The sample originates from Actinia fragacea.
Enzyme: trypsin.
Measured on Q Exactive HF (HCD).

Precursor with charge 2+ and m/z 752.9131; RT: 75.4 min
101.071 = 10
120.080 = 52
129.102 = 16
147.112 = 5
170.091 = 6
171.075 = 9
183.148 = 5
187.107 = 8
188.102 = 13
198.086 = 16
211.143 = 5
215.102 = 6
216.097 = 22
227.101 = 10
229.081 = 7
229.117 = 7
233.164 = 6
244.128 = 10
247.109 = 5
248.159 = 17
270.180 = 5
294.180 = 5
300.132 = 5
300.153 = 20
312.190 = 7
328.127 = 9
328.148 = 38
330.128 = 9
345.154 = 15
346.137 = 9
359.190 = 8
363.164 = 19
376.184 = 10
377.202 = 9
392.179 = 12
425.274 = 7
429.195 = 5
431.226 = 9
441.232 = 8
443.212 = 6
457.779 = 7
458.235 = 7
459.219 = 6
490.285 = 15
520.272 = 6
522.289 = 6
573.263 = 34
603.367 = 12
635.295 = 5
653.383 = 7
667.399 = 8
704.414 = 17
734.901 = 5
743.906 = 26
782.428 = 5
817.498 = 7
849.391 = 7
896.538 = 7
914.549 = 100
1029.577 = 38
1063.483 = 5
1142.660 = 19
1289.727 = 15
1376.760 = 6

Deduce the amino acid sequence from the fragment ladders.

The precursor, m/z 752.9131 with charge state 2+, has neutral mass 1503.812 Da.

The y ions, taken from the C-terminus, build up from water plus a proton (19.018):
y1 147.112: +128.094 = K
y2 248.159: +101.047 = T
y3 377.202: +129.043 = E
y4 490.285: +113.083 = L/I
y5 603.367: +113.082 = L/I
y6 704.414: +101.047 = T
y7 817.498: +113.084 = L/I
y8 914.549: +97.051 = P
y9 1029.577: +115.028 = D
y10 1142.660: +113.083 = L/I
y11 1289.727: +147.067 = F
y12 1376.760: +87.033 = S
Remainder from the last y ion to MH+: 128.06 = Q

b series, N-terminal residue first, counted from a proton (1.007):
b2 216.097: +215.090 = a mass that would fit N + T, or Q + S
b3 363.164: +147.067 = F

Match: QSFLDPLTLLETK, calculated mass 1503.818 Da. The mass differences alone cannot distinguish L from I.

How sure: 99%
Assignments: y(8) = 914.549, F immonium = 120.080, y(9) = 1029.577, b(5)-18 = 573.263, parent-18(2+) = 743.906, b(2) = 216.097, b(3) = 363.164, y(10) = 1142.660, y(6) = 704.414, y(2) = 248.159, y(1)-18 = 129.102, b(2)-18 = 198.086, y(11) = 1289.727, b(3)-18 = 345.154, y(4) = 490.285, a(2) = 188.102, y(5) = 603.367, a(1) = 101.071, int(FLD) = 376.184, b(3)-17 = 346.137, y(3) = 377.202, y(3)-18 = 359.190, int(PLTLLE) = 667.399, y(8)(2+) = 457.779, y(8)-18 = 896.538, b(4)-18 = 458.235, y(7) = 817.498, int(PLT) = 312.190, int(PLTL) = 425.274, int(LD) = 229.117, y(12) = 1376.760, b(4)-17 = 459.219, int(PLT-18) = 294.180, int(PL-28) = 183.148, int(PL) = 211.143, y(1) = 147.112